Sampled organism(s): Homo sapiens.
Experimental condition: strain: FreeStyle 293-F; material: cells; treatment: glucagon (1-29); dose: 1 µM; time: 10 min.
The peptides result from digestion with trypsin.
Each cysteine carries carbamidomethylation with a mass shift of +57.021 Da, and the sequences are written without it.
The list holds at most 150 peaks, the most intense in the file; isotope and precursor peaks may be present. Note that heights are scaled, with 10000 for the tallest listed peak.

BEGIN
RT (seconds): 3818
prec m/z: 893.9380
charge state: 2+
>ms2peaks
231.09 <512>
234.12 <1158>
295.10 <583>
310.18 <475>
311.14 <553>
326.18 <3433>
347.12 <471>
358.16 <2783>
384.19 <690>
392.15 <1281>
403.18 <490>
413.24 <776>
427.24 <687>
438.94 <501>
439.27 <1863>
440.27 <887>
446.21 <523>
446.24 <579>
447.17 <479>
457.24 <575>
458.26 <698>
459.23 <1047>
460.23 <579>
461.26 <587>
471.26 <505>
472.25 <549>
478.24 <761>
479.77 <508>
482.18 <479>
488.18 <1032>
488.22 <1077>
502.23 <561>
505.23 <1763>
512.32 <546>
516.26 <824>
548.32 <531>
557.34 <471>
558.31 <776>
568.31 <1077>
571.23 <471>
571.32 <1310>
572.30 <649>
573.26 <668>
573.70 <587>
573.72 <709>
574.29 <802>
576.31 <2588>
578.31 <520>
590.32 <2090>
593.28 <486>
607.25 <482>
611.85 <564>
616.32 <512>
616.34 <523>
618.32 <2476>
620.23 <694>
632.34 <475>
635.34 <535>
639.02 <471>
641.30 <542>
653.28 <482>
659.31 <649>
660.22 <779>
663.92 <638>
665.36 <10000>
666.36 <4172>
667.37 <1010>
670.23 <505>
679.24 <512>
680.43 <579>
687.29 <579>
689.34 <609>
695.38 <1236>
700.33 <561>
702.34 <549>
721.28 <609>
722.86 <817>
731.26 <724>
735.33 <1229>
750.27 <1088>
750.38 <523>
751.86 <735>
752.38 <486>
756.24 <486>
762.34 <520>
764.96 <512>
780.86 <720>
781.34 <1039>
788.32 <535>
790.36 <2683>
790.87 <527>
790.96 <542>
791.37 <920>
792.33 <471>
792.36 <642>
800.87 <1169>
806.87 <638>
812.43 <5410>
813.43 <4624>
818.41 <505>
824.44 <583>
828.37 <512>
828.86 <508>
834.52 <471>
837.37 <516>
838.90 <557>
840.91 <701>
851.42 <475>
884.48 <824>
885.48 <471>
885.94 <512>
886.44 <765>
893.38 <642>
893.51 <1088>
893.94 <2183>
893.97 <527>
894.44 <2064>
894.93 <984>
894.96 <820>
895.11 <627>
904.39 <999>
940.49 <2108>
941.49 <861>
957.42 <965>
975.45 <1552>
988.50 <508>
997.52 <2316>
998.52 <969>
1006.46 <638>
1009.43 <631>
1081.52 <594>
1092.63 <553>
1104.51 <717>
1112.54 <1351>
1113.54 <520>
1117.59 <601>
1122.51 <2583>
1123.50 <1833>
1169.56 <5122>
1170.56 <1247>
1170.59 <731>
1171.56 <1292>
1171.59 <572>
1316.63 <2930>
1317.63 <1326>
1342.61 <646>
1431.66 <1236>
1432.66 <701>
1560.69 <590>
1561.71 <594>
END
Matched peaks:
ion	m/z
y3 +HVA	326.18
y4 +I	439.27
y5 +E	568.31
y6 +P	665.36
y7 +F	812.43
y9 +GA	940.49
y10 +G	997.52
y11 +D	1112.54
y12 +G	1169.56
y13 +F	1316.63
y14 +D	1431.66
y15 +E	1560.69
y15++	780.86
b5	618.32
b7 +GD	790.36
b9 +GG	904.39
b10 +A	975.45
b11 +F	1122.51
b10-H2O	957.42
b11-H2O	1104.51
b15-H2O++	790.87
a5	590.32
parent++	893.94
internal EDF	392.15
internal LEDF	505.23
internal PEIHV	576.31
y4 13C	440.27
y6 13C	666.36
y6 13C2	667.37
b7 13C	791.37
y7 13C	813.43
parent++ 13C	894.44
y9 13C	941.49
y10 13C	998.52
y11 13C	1113.54
b11 13C	1123.50
y12 13C	1170.56
y12 13C2	1171.56
y13 13C	1317.63
y14 13C	1432.66
Match: LLEDFGDGGAFPEIHVA (prob. 99%)
Mods: none
Formula: C82H119N19O26
Calculated monoisotopic mass: 1785.8574 Da
Mass error: +2.3 ppm
Intensity explained: 53%
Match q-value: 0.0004
Species: Homo sapiens
Neutral mass: 1785.861 Da
Termini: one end was not made by the enzyme
Order not shown by the fragments: H15-A17